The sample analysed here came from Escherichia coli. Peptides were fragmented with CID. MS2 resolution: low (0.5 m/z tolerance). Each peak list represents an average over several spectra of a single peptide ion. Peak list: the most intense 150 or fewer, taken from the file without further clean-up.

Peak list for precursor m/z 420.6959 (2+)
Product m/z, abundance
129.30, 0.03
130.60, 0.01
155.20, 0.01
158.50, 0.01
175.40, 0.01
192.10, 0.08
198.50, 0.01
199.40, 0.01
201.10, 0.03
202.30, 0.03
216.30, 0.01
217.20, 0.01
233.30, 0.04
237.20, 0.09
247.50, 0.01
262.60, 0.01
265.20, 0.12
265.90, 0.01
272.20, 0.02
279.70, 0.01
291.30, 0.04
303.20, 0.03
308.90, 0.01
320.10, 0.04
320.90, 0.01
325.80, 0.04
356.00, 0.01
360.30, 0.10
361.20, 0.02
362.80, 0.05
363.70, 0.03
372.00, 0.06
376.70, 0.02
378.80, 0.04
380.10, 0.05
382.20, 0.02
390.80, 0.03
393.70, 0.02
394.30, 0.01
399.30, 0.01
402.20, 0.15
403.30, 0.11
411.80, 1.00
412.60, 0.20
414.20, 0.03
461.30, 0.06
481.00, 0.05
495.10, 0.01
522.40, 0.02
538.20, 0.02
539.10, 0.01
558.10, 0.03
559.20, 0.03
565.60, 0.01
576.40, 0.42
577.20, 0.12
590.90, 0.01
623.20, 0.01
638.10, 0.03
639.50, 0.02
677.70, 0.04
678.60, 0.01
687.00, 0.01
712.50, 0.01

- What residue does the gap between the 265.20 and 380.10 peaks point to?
  The peaks are 114.90 apart, matching aspartate (D) with residue mass 115.03.

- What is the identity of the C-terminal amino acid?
  Arginine (R)

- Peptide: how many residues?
  Residue count: 8.

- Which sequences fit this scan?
    YTDTGAGR - 0.99

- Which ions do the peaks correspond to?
  411.80 (p-H2O++), 576.40 (y6+), 265.20 (b2+), 360.30 (y4+), 237.20 (a2+), 461.30 (y5+), 380.10 (b3+), 303.20 (y3+), 361.20 (y4+ 13C)

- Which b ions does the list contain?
  b2 and b3.

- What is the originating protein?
  Dimethyl sulfoxide reductase DmsA (dmsA, P18775), residues 274 to 281.

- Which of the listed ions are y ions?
  y3, y4, y5 and y6.